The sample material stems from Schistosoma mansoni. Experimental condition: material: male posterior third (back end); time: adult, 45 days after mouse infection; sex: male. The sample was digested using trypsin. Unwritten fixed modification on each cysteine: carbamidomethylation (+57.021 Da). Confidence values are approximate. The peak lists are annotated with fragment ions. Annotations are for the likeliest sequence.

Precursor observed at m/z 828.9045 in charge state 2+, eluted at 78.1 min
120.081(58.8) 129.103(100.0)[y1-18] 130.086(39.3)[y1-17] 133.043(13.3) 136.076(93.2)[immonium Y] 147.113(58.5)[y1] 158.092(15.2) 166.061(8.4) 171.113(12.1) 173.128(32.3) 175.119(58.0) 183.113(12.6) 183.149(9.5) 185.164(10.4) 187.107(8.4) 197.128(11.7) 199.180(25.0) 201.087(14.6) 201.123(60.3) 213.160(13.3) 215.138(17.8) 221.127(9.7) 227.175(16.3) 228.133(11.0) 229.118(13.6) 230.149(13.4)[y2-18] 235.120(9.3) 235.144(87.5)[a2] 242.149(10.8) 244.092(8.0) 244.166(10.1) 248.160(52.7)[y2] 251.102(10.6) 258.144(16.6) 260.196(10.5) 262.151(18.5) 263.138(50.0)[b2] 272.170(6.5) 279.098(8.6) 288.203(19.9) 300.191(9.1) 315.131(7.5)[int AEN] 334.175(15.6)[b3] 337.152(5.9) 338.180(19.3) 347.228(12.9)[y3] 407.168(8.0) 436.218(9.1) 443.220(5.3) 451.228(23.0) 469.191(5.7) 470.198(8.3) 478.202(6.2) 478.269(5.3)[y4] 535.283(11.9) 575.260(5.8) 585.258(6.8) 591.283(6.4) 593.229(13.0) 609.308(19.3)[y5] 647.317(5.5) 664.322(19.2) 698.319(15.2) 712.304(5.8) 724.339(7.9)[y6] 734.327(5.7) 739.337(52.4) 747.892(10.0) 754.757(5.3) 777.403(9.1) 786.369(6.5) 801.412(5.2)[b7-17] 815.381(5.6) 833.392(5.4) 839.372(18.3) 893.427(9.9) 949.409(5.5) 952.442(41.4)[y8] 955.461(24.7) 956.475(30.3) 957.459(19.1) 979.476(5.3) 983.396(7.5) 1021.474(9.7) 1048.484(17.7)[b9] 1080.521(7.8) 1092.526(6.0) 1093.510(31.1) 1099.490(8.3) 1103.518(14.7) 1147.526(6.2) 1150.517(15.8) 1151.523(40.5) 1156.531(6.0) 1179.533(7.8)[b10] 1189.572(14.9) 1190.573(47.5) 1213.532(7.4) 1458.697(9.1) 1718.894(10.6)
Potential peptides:
* YVAENKLDDMMVTK, probability 0.99
Intensity explained: 34%
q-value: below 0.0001
Protein: Sm 20.8 (Sm 20.8, P91804)
Protein positions: 27-40
Protein's organism: Schistosoma mansoni
Measured neutral mass: 1655.794 Da
Order not shown by the fragments: Y1-V2, E4-K6, L7-D8
Apparently also in the isolation window: FGTCPHGGYGLGFER [z=2] - y1 175.119, y3 451.228, y9 955.461, y10 1092.526, y11 1189.572